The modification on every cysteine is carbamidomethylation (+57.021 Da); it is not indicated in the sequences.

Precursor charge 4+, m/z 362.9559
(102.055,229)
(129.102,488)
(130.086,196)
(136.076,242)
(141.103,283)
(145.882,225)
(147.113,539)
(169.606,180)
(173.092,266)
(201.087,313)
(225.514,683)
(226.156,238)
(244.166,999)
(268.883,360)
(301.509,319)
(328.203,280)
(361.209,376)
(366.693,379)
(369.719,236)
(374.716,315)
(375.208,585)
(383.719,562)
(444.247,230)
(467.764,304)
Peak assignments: [(147.113, "y1"), (244.166, "y2"), (444.247, "y4"), (383.719, "b7(2+)"), (467.764, "b9(2+)"), (129.102, "y1-H2O"), (130.086, "y1-NH3"), (226.156, "y2-H2O"), (374.716, "b7-H2O(2+)"), (375.208, "b7-NH3(2+)"), (173.092, "AE-CO internal"), (201.087, "AE internal"), (102.055, "immonium E")]
Plausible peptides:
#1 GRKPQQAPAAEAPK 90%
Calculated mass: 1447.7896 Da; Share of listed intensity explained: 60%; Backbone bonds with an ion: 5 of 13; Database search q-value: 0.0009; Source protein: Small ribosomal subunit protein uS3 (rpsC, A0ABY6ID65); Residues: 246-259; Observed mass: 1447.794 Da; Order not fixed by the main ion series: G1-A7, P8-A9, E11-A12

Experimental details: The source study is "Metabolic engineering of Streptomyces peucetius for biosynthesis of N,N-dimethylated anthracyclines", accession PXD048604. The sample analysed here came from Streptomyces peucetius subsp. caesius. The digest was prepared with trypsin. Precursors were fragmented using HCD; instrument: Q Exactive HF.